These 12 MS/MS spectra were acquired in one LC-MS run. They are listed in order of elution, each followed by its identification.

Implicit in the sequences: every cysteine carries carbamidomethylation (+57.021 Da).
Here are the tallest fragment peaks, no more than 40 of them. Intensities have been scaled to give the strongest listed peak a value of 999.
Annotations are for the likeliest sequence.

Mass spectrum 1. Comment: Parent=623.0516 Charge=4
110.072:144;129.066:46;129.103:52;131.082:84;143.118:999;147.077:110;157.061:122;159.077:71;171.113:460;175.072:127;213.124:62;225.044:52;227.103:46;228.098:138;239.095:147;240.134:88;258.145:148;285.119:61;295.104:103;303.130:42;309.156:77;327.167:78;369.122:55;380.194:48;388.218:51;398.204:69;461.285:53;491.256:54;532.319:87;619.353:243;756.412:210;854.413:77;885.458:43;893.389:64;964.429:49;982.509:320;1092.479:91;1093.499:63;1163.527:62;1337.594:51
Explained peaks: y(4) 461.29 | y(5) +A 532.32 | y(6) +S 619.35 | y(7) +H 756.41 | y(8) +E 885.46 | y(9) +P 982.51 | b(2) +GL 171.11 | b(3) +S 258.15 | y(1)-H2O 129.10 | b(3)-H2O 240.13 | b(4)-H2O 327.17 | b(5)-H2O 398.20 | b(24)-NH3++ 1163.53 | a(2) 143.12 | int(AG) 129.07 | int(SA-CO) 131.08 | int(SS-CO) 147.08 | int(SS-H2O) 157.06 | int(SA) 159.08 | int(SS) 175.07 | int(PE) 227.10 | int(SSAG) 303.13 | Imm-H 110.07
Best hit: GLSSAGGGSPHREDAQPEHSASARK (confidence 0.90)
Neutral mass: 2488.177 Da

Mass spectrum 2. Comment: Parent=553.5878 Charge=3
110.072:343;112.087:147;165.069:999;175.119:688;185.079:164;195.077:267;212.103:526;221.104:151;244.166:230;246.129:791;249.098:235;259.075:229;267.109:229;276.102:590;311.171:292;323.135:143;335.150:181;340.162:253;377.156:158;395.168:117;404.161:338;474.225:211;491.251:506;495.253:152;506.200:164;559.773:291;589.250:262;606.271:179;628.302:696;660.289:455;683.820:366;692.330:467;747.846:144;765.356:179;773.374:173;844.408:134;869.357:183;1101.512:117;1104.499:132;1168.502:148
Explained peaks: y(1) +R 175.12 | y(3) +CR 491.25 | y(3)++ 246.13 | y(8)++ 495.25 | y(9)++ +E 559.77 | y(10)++ +H 628.30 | y(11)++ +Q 692.33 | b(2) +M[+15.9949]Q 276.10 | b(3) +Q 404.16 | b(7) 869.36 | b(10) +LAD 1168.50 | y(3)-NH3 474.23 | y(4)-NH3 589.25 | y(5)-NH3 660.29 | y(6)-NH3 773.37 | y(7)-NH3 844.41 | y(9)-NH3 1101.51 | y(11)-NH3++ 683.82 | y(12)-NH3++ 747.85 | b(2)-CH4SO 212.10 | b(2)-NH3 259.08 | b(3)-CH4SO 340.16 | int(HE-H2O) 249.10 | int(HE) 267.11 | int(QHE-H2O) 377.16 | int(QHE) 395.17 | Imm-H 110.07 | Imm-R-NH3 112.09
Best hit: M[+15.9949]QQHEQALADCRR (confidence 0.99)
Neutral mass: 1657.742 Da

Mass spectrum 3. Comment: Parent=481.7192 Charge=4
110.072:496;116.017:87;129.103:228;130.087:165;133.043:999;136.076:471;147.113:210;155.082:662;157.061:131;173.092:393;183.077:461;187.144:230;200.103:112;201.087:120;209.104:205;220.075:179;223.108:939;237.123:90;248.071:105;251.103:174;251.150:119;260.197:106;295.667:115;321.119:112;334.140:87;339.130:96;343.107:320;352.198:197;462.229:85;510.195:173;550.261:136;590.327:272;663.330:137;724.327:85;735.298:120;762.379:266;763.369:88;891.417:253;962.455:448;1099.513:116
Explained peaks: y(1) +K 147.11 | y(5) 590.33 | y(5)++ 295.67 | y(7) +GD 762.38 | y(8) +E 891.42 | y(9) +A 962.46 | y(10) +H 1099.51 | y(10)++ 550.26 | b(2) +EA 201.09 | y(1)-H2O 129.10 | y(1)-NH3 130.09 | b(2)-H2O 183.08 | b(3)-H2O 343.11 | a(2) 173.09 | int(HA) 209.10 | int(CS-CO) 220.08 | int(SY-CO) 223.11 | int(CS) 248.07 | int(SY) 251.10 | int(IH) 251.15 | int(TIH) 352.20 | Imm-H 110.07 | Imm-C(cam) 133.04 | Imm-Y 136.08
Best hit: EACSYTIHAEGDERGTK (confidence 0.90)
Neutral mass: 1922.848 Da

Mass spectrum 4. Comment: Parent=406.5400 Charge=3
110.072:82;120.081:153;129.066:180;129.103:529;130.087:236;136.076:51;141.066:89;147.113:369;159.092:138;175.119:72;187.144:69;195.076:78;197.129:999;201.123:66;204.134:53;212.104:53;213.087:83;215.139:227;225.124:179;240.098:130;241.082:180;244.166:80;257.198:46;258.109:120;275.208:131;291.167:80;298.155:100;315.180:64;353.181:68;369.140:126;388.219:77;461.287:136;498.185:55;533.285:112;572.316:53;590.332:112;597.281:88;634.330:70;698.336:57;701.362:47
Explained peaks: y(1) +K 147.11 | y(2) +K 275.21 | y(3) +W 461.29 | y(4) +E 590.33 | y(1)-H2O 129.10 | y(1)-NH3 130.09 | y(2)-H2O 257.20 | y(4)-H2O 572.32 | y(5)-NH3 701.36 | b(2)-H2O 225.12 | b(3)-H2O 353.18 | a(2) 215.14 | Imm-W 159.09
Best hit: ELQEQEWKK (confidence 0.90)
Neutral mass: 1216.598 Da

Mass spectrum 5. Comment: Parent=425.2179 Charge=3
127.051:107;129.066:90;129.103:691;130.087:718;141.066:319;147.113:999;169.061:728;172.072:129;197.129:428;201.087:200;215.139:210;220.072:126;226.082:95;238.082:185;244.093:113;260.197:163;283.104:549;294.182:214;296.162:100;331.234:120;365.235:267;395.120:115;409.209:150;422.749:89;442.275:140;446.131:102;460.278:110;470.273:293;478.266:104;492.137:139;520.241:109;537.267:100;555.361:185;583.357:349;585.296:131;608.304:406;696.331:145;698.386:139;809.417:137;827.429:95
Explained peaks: y(1) +K 147.11 | y(2) +I 260.20 | y(3) +A 331.23 | y(4) +E 460.28 | y(6)++ +IR 365.24 | y(7)++ +D 422.75 | y(1)-H2O 129.10 | y(1)-NH3 130.09 | y(8)-H2O++ 478.27 | b(2)-H2O 169.06 | b(3)-H2O 283.10 | int(GN) 172.07 | int(EA) 201.09 | int(NE-H2O) 226.08 | int(NE) 244.09 | int(IREA) 470.27
Best hit: EGNEDIREAIK (confidence 0.99)
Neutral mass: 1272.632 Da

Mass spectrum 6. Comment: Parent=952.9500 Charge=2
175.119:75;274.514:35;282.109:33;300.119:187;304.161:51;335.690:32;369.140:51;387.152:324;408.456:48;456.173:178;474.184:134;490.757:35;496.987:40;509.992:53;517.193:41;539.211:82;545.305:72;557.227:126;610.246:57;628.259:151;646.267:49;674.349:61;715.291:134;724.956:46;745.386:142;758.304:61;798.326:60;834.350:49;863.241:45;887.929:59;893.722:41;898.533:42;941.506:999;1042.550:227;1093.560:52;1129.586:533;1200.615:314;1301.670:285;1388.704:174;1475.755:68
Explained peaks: y(1) +R 175.12 | y(2) +E 304.16 | y(4) +QI 545.31 | y(5) +E 674.35 | y(6) +A 745.39 | y(8) +PV 941.51 | y(9) +T 1042.55 | y(10) +S 1129.59 | y(11) +A 1200.62 | y(12) +T 1301.67 | y(13) +S 1388.70 | y(17)++ 887.93 | b(5) 517.19 | b(8)-H2O 758.30 | int(PSD-H2O) 282.11 | int(PSD) 300.12 | int(PSDS) 387.15 | int(PSDSS) 474.18
Best hit: [+43.0058]-SPSDSSTASTPVAEQIER (confidence 0.99)
Neutral mass: 1903.885 Da

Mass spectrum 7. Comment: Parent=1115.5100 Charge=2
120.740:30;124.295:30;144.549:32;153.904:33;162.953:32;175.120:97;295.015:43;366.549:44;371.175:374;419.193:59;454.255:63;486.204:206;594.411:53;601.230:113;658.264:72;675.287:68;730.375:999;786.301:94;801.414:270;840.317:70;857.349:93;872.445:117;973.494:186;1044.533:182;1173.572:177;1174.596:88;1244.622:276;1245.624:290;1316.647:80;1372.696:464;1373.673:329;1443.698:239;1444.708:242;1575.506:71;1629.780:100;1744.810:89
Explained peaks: y(1) +R 175.12 | y(3) +ED 419.19 | y(6) +PTL 730.38 | y(7) +A 801.41 | y(8) +A 872.45 | y(9) +T 973.49 | y(10) +A 1044.53 | y(11) +E 1173.57 | y(12) +A 1244.62 | y(14) +GA 1372.70 | y(15) +A 1443.70 | b(3) +CPL 371.18 | b(4) +D 486.20 | b(5) +D 601.23 | b(7) +GQ 786.30 | b(8) +A 857.35 | b(8)-NH3 840.32 | y(12) iso1 1245.62 | y(15) iso1 1444.71
Best hit: CPLDDGQAGAAEATAAPTLEDR via the M+1 peak (confidence 0.90)
Neutral mass: 2229.005 Da (M+1 peak)

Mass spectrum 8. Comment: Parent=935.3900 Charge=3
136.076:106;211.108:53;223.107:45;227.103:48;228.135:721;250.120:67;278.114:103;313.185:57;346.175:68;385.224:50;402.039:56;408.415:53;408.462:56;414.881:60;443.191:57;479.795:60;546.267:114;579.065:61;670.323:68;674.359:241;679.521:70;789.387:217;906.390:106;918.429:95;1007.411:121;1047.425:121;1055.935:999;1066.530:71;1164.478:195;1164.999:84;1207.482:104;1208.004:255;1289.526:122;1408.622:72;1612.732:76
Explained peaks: y(4) 546.27 | y(5) +K 674.36 | y(6) +D 789.39 | y(7) +E 918.43 | y(16)++ 1007.41 | y(17)++ +P 1055.94 | y(20)++ +SSE 1207.48 | b(2) +IN 228.14 | y(17)-NH3++ 1047.43 | b(2)-NH3 211.11 | int(EP) 227.10 | int(NY-CO) 250.12 | int(NY) 278.11 | Imm-Y 136.08
Best hit: INYSSEPSDCNEDDLFEDKQENR (confidence 0.90)
Neutral mass: 2803.148 Da

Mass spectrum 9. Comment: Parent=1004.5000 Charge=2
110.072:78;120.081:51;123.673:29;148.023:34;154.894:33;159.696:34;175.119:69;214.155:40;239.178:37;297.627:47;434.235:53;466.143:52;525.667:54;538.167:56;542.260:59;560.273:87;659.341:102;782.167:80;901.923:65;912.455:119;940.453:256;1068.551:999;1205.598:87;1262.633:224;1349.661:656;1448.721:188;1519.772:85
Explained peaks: y(1) +R 175.12 | y(4) +SAT 434.24 | y(9) 1068.55 | y(10) +H 1205.60 | y(11) +G 1262.63 | y(12) +S 1349.66 | y(13) +V 1448.72 | y(14) +A 1519.77 | b(6) 560.27 | b(7) +V 659.34 | b(10) +SGH 940.45 | b(6)-H2O 542.26 | a(10) 912.46 | Imm-H 110.07 | Imm-F 120.08
Best hit: SSSNLAVSGHPFYQVSATR (confidence 0.90)
Neutral mass: 2006.985 Da

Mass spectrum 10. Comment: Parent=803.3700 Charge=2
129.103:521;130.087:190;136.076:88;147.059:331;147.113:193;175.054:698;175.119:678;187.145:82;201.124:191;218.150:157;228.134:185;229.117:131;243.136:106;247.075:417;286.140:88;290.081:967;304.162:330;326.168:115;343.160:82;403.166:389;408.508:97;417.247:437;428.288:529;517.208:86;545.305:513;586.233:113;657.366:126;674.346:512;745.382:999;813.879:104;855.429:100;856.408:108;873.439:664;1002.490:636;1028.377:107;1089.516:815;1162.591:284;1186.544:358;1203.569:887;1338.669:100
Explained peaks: y(1) +R 175.12 | y(2) +E 304.16 | y(3) +L 417.25 | y(4) +Q 545.31 | y(5) +E 674.35 | y(6) +A 745.38 | y(7) +Q 873.44 | y(8) +E 1002.49 | y(9) +S 1089.52 | y(10) +N 1203.57 | b(1) +[+43.0058]-M 175.05 | b(2) +D 290.08 | b(3) +L 403.17 | b(4) +N 517.21 | y(7)-H2O 855.43 | y(10)-NH3 1186.54 | b(5)-H2O 586.23 | a(1) 147.06 | int(DL-CO) 201.12 | int(LN) 228.13 | int(DL) 229.12 | int(LE) 243.14 | int(DLN) 343.16
Best hit: [+43.0058]-MDLNSEQAEQLER (confidence 0.90)
Neutral mass: 1604.725 Da

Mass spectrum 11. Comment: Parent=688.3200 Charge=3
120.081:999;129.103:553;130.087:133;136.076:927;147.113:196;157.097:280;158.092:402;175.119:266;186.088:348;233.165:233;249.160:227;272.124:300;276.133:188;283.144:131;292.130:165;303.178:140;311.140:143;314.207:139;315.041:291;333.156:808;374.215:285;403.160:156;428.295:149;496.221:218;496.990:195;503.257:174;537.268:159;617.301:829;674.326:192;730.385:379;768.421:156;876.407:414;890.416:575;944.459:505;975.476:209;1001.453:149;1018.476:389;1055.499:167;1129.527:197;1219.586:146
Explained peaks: y(1) +R 175.12 | y(2) +Q 303.18 | y(3) +A 374.22 | y(4) +E 503.26 | y(5) +N 617.30 | y(6) +I 730.39 | y(7) +C 890.42 | y(8) +Q 1018.48 | b(2) +NA 186.09 | b(3) +F 333.16 | b(4) +Y 496.22 | y(8)-NH3 1001.45 | a(2) 158.09 | int(FY-CO) 283.14 | int(YQ) 292.13 | int(FY) 311.14 | Imm-F 120.08 | Imm-Y 136.08
Best hit: NAFYIGSYQQCINEAQR via the M+1 peak (confidence 0.90)
Neutral mass: 2061.938 Da (M+1 peak)

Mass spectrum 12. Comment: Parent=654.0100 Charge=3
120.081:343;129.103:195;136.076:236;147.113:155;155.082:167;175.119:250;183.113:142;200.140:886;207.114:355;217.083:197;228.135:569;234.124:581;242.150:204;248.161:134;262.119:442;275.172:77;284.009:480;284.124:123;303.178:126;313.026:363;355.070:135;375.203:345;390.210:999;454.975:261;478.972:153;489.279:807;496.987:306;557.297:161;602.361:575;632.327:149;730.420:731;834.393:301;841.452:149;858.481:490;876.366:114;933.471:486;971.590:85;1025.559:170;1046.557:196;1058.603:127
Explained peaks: y(1) +R 175.12 | y(2) +Q 303.18 | y(3) +S 390.21 | y(4) +V 489.28 | y(5) +L 602.36 | y(6) +Q 730.42 | y(7) +Q 858.48 | y(9) +SL 1058.60 | b(2) +NL 228.14 | b(5) +SEL 557.30 | y(7)-NH3 841.45 | a(2) 200.14 | int(SE) 217.08 | int(LQ) 242.15
Best hit: NLSELQDTSLQQLVSQR via the M+1 peak (confidence 0.90)
Neutral mass: 1959.008 Da (M+1 peak)

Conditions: Source species: Homo sapiens. The proteins underwent trypsin digestion. Fragment ions were generated by HCD.